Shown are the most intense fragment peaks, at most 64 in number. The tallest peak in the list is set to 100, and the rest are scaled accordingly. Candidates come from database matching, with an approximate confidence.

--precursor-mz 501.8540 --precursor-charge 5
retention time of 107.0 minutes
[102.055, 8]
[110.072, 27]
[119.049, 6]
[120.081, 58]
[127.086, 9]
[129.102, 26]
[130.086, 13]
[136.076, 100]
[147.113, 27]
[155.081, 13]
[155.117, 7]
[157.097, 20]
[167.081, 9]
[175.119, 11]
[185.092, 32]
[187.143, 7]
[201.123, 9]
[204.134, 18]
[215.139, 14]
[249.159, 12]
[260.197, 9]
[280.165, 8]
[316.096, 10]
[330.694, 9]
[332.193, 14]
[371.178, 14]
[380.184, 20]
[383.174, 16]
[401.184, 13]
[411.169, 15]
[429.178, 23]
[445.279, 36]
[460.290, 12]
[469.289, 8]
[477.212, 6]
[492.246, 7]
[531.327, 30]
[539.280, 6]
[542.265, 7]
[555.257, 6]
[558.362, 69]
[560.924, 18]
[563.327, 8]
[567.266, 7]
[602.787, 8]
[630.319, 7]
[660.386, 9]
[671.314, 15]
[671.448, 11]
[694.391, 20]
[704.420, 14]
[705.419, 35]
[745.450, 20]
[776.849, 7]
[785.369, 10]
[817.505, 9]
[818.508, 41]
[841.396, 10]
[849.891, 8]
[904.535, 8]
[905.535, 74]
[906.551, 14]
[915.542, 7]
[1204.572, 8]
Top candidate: KLAFAYLEDLHSEFDEQHGKK
Assignment confidence: 0.90
Modified residues: none | Molecular formula: C114H169N29O35 | Precursor mass error: +0.0 ppm | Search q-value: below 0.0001 | Protein's organism: Mus musculus | Neutral mass: 2504.234 Da
Labelled peaks: E immonium 102.055 | H immonium 110.072 | F immonium 120.081 | y1-H2O 129.102 | y1-NH3 130.086 | Y immonium 136.076 | y1 147.113 | b4 460.290 | y4 469.289 | b5 531.327 | y10^2+ 602.787 | y11^2+ 671.314 | b6 694.391 | y13-NH3^2+ 776.849 | y13^2+ 785.369 | y14^2+ 849.891 | y10 1204.572

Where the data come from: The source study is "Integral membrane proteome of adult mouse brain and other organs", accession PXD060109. The sample was taken from Mus musculus. The digest was prepared with trypsin.